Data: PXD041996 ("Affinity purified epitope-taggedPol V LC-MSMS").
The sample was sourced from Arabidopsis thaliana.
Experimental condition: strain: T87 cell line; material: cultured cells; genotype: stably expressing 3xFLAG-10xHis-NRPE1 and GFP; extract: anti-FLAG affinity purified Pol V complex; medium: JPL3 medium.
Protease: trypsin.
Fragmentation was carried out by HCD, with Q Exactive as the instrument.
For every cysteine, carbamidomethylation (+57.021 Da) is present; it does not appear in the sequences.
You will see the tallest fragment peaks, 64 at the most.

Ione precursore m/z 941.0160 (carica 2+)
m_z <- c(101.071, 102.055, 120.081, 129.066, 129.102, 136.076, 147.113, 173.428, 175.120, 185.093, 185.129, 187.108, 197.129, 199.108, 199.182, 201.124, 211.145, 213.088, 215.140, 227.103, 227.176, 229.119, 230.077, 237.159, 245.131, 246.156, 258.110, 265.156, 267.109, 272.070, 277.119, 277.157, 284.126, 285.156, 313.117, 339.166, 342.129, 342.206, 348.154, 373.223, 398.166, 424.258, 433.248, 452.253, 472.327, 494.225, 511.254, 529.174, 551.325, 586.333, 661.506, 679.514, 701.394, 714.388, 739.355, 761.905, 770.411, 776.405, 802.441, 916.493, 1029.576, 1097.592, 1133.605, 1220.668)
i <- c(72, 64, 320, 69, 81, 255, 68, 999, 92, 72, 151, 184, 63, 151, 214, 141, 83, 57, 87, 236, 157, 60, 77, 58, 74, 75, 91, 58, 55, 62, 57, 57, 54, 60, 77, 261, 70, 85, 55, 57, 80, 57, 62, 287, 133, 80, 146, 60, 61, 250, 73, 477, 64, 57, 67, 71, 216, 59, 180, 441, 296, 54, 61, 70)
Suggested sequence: LLDPEGNLINTNDLLAR
Assignment confidence: 0.90
Molecular formula: C81H137N23O28
Precursor error: +9.1 ppm
Share of listed intensity explained: 30%
Bond coverage: 10 of 16
Peak assignments: 102.06 (imm. E) | 175.12 (y1) | 199.18 (a2) | 227.18 (b2) | 246.16 (y2) | 284.13 (internal PEG) | 285.16 (internal GNL) | 342.13 (internal DPE) | 342.21 (b3) | 398.17 (internal PEGN) | 472.33 (y4) | 511.25 (internal PEGNL) | 701.39 (y6) | 739.36 (b7) | 761.91 (y14-NH3^2) | 770.41 (y14^2) | 802.44 (y7) | 916.49 (y8) | 1029.58 (y9)